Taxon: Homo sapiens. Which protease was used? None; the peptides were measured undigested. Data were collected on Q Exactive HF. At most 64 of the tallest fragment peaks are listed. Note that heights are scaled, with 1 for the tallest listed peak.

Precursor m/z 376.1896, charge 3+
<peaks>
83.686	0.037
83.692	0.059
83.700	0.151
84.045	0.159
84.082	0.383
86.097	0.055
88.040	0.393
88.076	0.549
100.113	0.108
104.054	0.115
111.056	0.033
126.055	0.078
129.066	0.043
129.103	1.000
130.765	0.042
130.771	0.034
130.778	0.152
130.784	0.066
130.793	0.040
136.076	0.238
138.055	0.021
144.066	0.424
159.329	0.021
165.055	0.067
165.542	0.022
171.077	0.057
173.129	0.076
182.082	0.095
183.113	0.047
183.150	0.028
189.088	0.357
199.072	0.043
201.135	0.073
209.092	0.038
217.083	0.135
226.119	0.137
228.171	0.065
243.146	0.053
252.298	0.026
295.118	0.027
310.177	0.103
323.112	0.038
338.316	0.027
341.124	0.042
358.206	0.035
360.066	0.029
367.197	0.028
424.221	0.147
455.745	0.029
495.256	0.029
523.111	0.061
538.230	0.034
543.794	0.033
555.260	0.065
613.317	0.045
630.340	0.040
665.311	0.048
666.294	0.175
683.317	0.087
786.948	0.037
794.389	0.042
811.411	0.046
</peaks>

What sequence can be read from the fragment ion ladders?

Precursor: m/z 376.1896; charge: 3+; neutral mass: 1125.547 Da.

The y series goes from the C-terminus, and its starting value is water plus a proton (19.018):
y1 182.082: +163.064 = Y
y2 310.177: +128.095 = K
y3 424.221: +114.044 = N
y4 555.260: +131.039 = M
y5 683.317: +128.057 = Q
y6 811.411: +128.094 = K
Subtract the last y ion from the whole peptide (MH+): 315.14 = an unresolved gap

These singly charged ions give only part of the sequence: <gap 315.14>KQMNKY.

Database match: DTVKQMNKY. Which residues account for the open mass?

315.14 Da is DTV, whose residues add up to 315.143.
The whole peptide comes to 1125.549 Da, against 1125.547 measured.

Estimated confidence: 0.99
Fragment ions: 88.040 [a1], 84.082 [imm K-NH3], 189.088 [a2], 136.076 [imm Y], 666.294 [y5-NH3], 84.045 [imm Q-NH3], 424.221 [y3], 217.083 [b2], 104.054 [imm M], 310.177 [y2], 182.082 [y1], 683.317 [y5], 555.260 [y4], 811.411 [y6], 199.072 [b2-H2O], 794.389 [y6-NH3], 538.230 [y4-NH3], 455.745 [y7++]